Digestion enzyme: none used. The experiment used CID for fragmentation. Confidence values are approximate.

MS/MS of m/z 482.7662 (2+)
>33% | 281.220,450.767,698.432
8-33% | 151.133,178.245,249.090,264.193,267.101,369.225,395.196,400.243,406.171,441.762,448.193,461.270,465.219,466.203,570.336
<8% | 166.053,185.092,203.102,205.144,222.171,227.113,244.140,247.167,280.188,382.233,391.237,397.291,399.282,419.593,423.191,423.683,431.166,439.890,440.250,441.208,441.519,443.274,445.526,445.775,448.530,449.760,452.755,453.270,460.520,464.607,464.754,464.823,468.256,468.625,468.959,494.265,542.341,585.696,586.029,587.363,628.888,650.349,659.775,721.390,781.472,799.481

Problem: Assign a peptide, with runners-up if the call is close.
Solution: {"SRAGVVKTM(+15.99)": "secure"}

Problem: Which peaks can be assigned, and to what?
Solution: b7 = 698.432, parent-CH4SO++ = 450.767, b6 = 570.336, b8++ = 400.243, y2 = 267.101, y2-H2O = 249.090, y3 = 395.196, b8 = 799.481, y1 = 166.053, b8-H2O++ = 391.237, y7 = 721.390, b8-H2O = 781.472, y2-CH4SO = 203.102, a6 = 542.341, y4 = 494.265, b2-NH3 = 227.113, b2 = 244.140, y6 = 650.349

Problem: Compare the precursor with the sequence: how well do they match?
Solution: We calculate m/z 482.7659, so the error is +0.7 ppm.